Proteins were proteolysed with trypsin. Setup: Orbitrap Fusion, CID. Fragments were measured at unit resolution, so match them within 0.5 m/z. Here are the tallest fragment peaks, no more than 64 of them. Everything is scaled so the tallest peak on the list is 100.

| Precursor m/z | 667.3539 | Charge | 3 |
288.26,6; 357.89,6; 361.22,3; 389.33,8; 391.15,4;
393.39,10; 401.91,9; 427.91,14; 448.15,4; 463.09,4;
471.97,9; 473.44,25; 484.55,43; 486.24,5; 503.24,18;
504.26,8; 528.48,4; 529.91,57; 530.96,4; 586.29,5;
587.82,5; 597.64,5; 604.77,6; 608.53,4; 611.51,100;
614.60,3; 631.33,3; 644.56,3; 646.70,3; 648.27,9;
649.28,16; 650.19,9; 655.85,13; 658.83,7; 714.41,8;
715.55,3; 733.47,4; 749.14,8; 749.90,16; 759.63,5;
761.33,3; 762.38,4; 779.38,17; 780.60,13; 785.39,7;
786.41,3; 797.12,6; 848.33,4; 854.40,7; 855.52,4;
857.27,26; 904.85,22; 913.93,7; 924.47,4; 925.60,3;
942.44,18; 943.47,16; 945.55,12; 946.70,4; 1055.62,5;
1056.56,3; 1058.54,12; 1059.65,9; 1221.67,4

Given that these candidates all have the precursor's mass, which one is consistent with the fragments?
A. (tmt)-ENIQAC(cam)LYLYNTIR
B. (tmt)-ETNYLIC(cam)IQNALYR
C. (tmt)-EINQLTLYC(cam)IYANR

A

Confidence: almost certain, 99%
Labelled peaks:
- y2+, 288.26
- y3+, 389.33
- y4+, 503.24
- y6+, 779.38
- y7+, 942.44
- y7++, 471.97
- y8+, 1055.62
- y8++, 528.48
- y9++, 608.53
- b3+, 586.29
- b4+, 714.41
- b5+, 785.39
- b5++, 393.39
- b6+, 945.55
- b7+, 1058.54
- b7++, 529.91
- b8+, 1221.67
- b8++, 611.51
- b12++, 857.27
- y4-NH3+, 486.24
- y5-H2O+, 648.27
- y5-NH3+, 649.28
- y6-H2O+, 761.33
- y6-NH3+, 762.38
- b2+ or b6++, 473.44
- y4+ isotope, 504.26
- y5-NH3+ isotope, 650.19
- b4+ isotope, 715.55
- b5+ isotope, 786.41
- b6+ isotope, 946.70
- y8+ isotope, 1056.56
- b7+ isotope, 1059.65